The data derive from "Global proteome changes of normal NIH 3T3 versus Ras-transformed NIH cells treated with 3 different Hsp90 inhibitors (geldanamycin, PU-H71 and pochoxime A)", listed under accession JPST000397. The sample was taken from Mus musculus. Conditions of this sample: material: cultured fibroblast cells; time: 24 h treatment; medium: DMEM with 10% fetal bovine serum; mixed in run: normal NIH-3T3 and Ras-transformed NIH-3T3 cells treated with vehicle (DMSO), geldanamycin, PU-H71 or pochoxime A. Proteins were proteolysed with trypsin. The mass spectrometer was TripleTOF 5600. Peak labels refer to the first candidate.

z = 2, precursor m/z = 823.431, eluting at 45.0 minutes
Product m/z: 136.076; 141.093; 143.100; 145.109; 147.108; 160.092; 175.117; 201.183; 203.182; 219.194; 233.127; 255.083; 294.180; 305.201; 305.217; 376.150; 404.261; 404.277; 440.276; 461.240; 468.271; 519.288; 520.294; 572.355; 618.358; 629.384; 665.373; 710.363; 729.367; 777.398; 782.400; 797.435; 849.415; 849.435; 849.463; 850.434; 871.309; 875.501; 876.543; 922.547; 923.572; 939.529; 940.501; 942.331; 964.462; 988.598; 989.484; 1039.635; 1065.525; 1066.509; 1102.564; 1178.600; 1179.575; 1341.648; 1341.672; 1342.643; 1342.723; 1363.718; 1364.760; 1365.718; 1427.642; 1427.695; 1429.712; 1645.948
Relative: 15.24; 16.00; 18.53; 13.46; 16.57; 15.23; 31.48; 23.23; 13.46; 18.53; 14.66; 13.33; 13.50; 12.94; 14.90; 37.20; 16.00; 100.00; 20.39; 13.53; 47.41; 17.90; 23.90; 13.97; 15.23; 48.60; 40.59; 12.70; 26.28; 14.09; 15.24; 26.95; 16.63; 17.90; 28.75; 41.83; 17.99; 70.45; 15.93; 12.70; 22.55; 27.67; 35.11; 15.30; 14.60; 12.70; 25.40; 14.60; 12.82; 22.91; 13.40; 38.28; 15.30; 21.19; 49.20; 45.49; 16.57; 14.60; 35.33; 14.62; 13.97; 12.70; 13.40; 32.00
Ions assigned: 136.076: imm(Y); 175.117: y1; 440.276: a1; 468.271: b1; 797.435: b4; 849.435: y6; 964.462: y7; 1065.525: y8; 1178.600: y9
What it could be:
1. [iTRAQ8plex]-YITDWQNVFR, good, 90%
PTMs: an iTRAQ 8-plex tag on the N-terminus; Matched intensity: 15%; Bond coverage: 5 of 9; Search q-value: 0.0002; Source protein: Programmed cell death protein 6 (Pdcd6, P12815); Organism: Mus musculus; Order not shown by the fragments: W5-F9